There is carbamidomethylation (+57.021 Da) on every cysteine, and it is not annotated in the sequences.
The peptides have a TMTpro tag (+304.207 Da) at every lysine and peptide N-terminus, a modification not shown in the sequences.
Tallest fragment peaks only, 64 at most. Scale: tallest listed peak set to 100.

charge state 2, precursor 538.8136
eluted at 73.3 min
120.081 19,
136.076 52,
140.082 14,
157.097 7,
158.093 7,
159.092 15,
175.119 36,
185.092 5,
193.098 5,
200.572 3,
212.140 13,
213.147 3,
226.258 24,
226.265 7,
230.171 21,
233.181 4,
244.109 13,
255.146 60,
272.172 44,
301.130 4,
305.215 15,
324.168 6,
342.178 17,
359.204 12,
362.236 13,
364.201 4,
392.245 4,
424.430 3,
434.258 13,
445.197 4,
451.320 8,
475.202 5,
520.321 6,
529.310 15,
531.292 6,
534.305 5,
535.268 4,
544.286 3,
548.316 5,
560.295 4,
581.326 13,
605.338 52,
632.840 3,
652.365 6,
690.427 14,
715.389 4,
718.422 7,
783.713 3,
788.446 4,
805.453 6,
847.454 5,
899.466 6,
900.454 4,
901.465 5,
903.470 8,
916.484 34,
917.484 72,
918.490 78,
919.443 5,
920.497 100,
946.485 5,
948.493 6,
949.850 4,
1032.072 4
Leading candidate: GWGISPR (0.75); or GWGLSPR (0.20)
I/L variants: identical fragment masses.
Precursor neutral mass: 1075.613 Da
Marked peaks, assuming the first:
175.119 → y1
272.172 → y2
359.204 → y3
529.310 → y5
715.389 → y6
362.236 → b1
548.316 → b2
605.338 → b3
718.422 → b4
805.453 → b5
158.093 → y1-NH3
255.146 → y2-NH3
342.178 → y3-NH3
520.321 → a2
690.427 → a4
159.092 → W immonium
305.215 → tag ion

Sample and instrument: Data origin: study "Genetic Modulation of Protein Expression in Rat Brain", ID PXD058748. Species: Rattus norvegicus. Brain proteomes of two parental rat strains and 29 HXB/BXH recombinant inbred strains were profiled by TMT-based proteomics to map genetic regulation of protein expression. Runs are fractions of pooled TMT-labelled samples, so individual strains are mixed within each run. Proteolysis was carried out with trypsin. Acquired on Orbitrap Fusion with HCD.